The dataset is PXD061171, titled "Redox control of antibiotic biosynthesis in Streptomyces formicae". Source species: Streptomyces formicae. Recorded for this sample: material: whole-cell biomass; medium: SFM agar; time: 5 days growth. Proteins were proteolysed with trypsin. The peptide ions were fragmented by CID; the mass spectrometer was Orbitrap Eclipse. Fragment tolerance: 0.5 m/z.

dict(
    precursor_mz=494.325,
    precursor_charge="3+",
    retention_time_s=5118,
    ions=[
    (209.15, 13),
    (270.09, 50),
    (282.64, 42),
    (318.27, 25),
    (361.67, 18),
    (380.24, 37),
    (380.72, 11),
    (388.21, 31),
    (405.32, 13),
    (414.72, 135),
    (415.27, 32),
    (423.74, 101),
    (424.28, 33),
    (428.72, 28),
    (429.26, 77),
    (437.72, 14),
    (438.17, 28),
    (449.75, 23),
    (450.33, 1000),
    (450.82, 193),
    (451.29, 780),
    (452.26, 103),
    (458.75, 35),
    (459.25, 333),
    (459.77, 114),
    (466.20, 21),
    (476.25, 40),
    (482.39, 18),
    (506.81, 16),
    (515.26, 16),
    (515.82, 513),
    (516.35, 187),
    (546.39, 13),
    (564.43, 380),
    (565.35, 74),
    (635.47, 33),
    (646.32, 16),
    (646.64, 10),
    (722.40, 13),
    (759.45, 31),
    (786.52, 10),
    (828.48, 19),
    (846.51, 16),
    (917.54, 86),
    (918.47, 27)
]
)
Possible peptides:
1) (tmtpro)-VLELSALK(tmtpro): 0.99
PTMs: a TMTpro tag on the N-terminus and a TMTpro tag on K8
Formula: C56[13C]14H123N11[15N]4O18
Calculated monoisotopic mass: 1479.9522 Da
Intensity explained: 77%
Bonds covered: 4 of 7
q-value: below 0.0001
Ions assigned: 451.29: y1, 564.43: y2, 282.64: y2++, 635.47: y3, 318.27: y3++, 759.45: b4, 380.24: b4++, 846.51: b5, 423.74: b5++, 917.54: b6, 459.25: b6++, 515.82: b7++, 414.72: b5-H2O++, 450.33: b6-H2O++, 452.26: y1 iso1, 565.35: y2 iso1, 918.47: b6 iso1